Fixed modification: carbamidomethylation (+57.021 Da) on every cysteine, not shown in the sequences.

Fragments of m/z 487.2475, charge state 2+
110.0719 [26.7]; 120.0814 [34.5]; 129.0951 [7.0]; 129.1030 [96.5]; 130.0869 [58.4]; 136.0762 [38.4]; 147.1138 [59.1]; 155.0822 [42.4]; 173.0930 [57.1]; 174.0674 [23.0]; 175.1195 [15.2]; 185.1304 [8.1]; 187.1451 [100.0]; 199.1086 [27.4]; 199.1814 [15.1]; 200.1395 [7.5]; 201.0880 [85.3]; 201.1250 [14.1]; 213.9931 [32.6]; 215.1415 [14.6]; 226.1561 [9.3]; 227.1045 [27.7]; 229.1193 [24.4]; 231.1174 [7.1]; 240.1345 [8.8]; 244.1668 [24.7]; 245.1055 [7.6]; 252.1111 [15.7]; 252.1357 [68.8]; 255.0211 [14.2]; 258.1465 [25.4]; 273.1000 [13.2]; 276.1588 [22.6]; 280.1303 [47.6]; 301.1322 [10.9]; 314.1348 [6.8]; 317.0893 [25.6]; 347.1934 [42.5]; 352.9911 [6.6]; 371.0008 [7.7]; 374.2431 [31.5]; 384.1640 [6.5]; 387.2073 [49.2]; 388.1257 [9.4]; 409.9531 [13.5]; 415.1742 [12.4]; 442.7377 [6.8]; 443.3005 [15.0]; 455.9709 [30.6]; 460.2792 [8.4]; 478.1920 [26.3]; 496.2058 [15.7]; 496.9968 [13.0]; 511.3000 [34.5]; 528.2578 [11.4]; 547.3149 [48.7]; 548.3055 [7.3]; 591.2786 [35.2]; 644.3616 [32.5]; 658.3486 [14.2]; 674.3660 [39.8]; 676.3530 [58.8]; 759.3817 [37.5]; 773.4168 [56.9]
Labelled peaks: 129.1030 (y1-H2O), 130.0869 (y1-NH3), 147.1138 (y1), 173.0930 (a2), 201.0880 (b2), 258.1465 (y2-H2O), 276.1588 (y2), 280.1303 (b3-H2O), 314.1348 (int(PES)), 347.1934 (y3), 387.2073 (y7++), 460.2792 (y4), 496.2058 (b5-H2O), 547.3149 (y5), 658.3486 (y6-H2O), 676.3530 (y6), 773.4168 (y7)
Call: (ac)-GTPESLAEK
How sure: 99%
Not ruled out: none close
Formula: C41H68N10O17; Monoisotopic mass: 972.4764 Da; Explained intensity: 42%; Measured neutral mass: 972.480 Da; Order not fixed by the main ion series: G1-T2

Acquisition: organism=Homo sapiens. Proteins were cut into peptides with trypsin. Fragmentation used: HCD.